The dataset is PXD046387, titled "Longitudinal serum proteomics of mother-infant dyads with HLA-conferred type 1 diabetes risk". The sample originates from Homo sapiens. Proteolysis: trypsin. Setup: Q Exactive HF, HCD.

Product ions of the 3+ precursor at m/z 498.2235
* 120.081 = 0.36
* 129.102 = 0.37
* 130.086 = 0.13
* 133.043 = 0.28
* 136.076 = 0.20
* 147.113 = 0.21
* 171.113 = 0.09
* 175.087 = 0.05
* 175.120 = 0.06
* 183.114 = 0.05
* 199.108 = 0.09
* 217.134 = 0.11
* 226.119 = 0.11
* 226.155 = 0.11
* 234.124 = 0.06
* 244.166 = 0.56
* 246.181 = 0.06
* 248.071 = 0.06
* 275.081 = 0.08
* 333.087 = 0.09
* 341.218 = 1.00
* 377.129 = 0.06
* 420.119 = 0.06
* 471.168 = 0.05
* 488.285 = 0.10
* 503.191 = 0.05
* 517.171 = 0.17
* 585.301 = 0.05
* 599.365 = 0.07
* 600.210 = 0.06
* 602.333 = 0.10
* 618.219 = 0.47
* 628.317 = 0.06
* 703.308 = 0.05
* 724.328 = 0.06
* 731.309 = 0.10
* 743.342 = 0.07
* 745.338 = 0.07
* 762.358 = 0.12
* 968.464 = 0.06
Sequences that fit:
* TPSC[Carbamidomethyl]GDIC[Carbamidomethyl]NFPPK (confidence 0.99)
Mods: carbamidomethylation on C4 and carbamidomethylation on C8
Share of listed intensity explained: 81%
Cleavages seen: 9 of 12
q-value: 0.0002
Protein's organism: Homo sapiens
Order taken from the database: T1-P2, S3-G5
Ion assignments:
147.113,y1
244.166,y2
341.218,y3
171.113,y3++
488.285,y4
602.333,y5
762.358,y6
199.108,b2
503.191,b5
618.219,b6
731.309,b7
129.102,y1-H2O
130.086,y1-NH3
226.155,y2-H2O
585.301,y5-NH3
745.338,y6-NH3
600.210,b6-H2O
703.308,a7
248.071,internal-SC[Carbamidomethyl]
275.081,internal-C[Carbamidomethyl]N
333.087,internal-C[Carbamidomethyl]GD
420.119,internal-SC[Carbamidomethyl]GD
517.171,internal-PSC[Carbamidomethyl]GD
120.081,imm(F)
133.043,imm(C(cam))